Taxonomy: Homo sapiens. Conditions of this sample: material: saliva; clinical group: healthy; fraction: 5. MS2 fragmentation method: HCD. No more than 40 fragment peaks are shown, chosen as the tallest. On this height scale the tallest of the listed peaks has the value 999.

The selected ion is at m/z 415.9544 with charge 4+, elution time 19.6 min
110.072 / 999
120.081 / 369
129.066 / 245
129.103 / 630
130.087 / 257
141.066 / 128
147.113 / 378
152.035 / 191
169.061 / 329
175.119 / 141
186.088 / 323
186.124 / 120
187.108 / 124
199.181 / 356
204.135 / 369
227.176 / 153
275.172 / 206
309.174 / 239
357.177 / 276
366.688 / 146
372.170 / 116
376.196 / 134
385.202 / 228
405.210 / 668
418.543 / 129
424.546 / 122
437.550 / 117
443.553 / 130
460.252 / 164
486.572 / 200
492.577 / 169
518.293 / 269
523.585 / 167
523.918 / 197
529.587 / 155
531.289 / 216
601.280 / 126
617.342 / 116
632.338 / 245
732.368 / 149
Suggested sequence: GQFGHDIHHTAGQAGK
Assignment confidence: 0.99
Modified residues: none | Theoretical neutral mass: 1659.7866 Da | Matched intensity: 61% | From protein: Suprabasin (SBSN, Q6UWP8) | Protein positions: 420-435 | Organism: Homo sapiens
Ions assigned: immonium H = 110.072, immonium F = 120.081, internal-AG = 129.066, y1-H2O = 129.103, y1-NH3 = 130.087, y1 = 147.113, b2-NH3 = 169.061, b2 = 186.088, y2-H2O = 186.124, y2-NH3 = 187.108, y2 = 204.135, y3 = 275.172, b4-H2O = 372.170, y8-H2O²⁺ = 376.196, y8²⁺ = 385.202, y12³⁺ = 424.546, y13³⁺ = 443.553, y5 = 460.252, y14³⁺ = 492.577, y6 = 531.289, b11²⁺ = 601.280, y7 = 632.338